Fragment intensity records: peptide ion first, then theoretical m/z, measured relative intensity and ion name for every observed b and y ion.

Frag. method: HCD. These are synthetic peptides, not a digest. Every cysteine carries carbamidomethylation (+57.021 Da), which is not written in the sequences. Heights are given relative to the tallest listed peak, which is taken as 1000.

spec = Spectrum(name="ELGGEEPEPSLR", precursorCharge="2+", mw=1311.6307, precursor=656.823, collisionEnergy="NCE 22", peaks=[(175.119,40,"y(1)"),(243.134,130,"b(2)"),(288.203,10,"y(2)"),(300.155,30,"b(3)"),(349.695,50,"y(6)²⁺"),(357.177,30,"b(4)"),(375.235,20,"y(3)"),(414.217,20,"y(7)²⁺"),(472.288,320,"y(4)"),(486.219,80,"b(5)"),(535.759,110,"y(10)²⁺"),(592.301,40,"y(11)²⁺"),(601.330,30,"y(5)"),(615.262,160,"b(6)"),(698.383,1000,"y(6)"),(827.426,230,"y(7)"),(841.357,30,"b(8)"),(956.468,40,"y(8)"),(1013.490,40,"y(9)"),(1070.511,200,"y(10)")])

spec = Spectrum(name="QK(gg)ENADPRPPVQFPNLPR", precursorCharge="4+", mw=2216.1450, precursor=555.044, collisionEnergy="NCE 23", peaks=[(272.172,30,"y(2)"),(298.679,510,"y(5)²⁺"),(343.167,20,"b(5)²⁺"),(371.204,10,"b(2)"),(372.214,140,"y(6)²⁺"),(384.191,50,"b(9)³⁺"),(385.256,20,"y(3)"),(400.680,210,"b(6)²⁺"),(436.243,10,"y(7)²⁺"),(449.565,30,"b(11)³⁺"),(473.274,100,"y(12)³⁺"),(492.251,130,"b(12)³⁺"),(499.299,90,"y(4)"),(527.257,20,"b(8)²⁺"),(541.274,30,"b(13)³⁺"),(575.784,50,"b(9)²⁺"),(596.352,1000,"y(5)"),(614.289,10,"b(4)"),(660.880,10,"y(11)²⁺"),(673.844,410,"b(11)²⁺"),(685.326,20,"b(5)"),(709.407,690,"y(12)²⁺"),(737.873,690,"b(12)²⁺"),(743.420,230,"y(6)"),(766.920,30,"y(13)²⁺"),(800.353,140,"b(6)"),(811.408,260,"b(13)²⁺"),(871.478,40,"y(7)"),(916.956,10,"b(15)²⁺")])

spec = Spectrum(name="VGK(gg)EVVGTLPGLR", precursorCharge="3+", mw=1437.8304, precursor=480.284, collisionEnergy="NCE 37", peaks=[(157.097,20,"b(2)"),(175.119,120,"y(1)"),(221.642,190,"y(4)²⁺"),(288.203,20,"y(2)"),(345.224,130,"y(3)"),(399.235,70,"b(3)"),(442.277,1000,"y(4)"),(528.278,120,"b(4)"),(555.361,80,"y(5)"),(627.346,150,"b(5)"),(656.409,60,"y(6)"),(713.430,290,"y(7)"),(726.414,40,"b(6)"),(783.436,20,"b(7)"),(812.499,50,"y(8)"),(884.484,20,"b(8)")])